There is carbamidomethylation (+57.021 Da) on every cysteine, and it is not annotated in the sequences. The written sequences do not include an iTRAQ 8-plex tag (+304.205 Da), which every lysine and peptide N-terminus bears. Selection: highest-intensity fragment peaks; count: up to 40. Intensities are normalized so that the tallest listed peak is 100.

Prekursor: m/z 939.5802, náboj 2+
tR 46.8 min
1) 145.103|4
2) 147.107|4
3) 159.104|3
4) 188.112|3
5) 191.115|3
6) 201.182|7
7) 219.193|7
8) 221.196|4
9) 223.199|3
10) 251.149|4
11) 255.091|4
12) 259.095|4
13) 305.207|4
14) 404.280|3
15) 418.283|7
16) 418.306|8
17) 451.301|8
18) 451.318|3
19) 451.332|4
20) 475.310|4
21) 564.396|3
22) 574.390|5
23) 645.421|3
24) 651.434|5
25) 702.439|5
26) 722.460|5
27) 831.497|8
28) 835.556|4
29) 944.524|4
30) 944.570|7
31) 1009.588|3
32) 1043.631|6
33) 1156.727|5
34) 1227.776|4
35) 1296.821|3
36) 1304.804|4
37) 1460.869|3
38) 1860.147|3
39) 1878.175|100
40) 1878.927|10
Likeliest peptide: LGVQELVLASLK (near certain, 99%)
Mods: only the fixed ones
Molecular formula: C72[13C]14H152N20[15N]2O23
Monoisotopic mass: 1877.1811 Da
Precursor error: -18.8 ppm
Explained intensity: 67%
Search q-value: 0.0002
Precursor neutral mass: 1877.146 Da
Interpreted peaks: y1 at 451.318; y2 at 564.396; y3 at 651.434; y4 at 722.460; y5 at 835.556; y9 at 1304.804; y11 at 1460.869; b1 at 418.306; b2 at 475.310; b3 at 574.390; b4 at 702.439; b5 at 831.497; b6 at 944.570; b7 at 1043.631; b8 at 1156.727; b9 at 1227.776; b10-H2O at 1296.821; precursor at 1878.175; tag ion at 305.207

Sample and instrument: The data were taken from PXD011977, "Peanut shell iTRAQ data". The material is from Arachis hypogaea. Proteins were cut into peptides with trypsin. Spectra were acquired on TripleTOF 5600.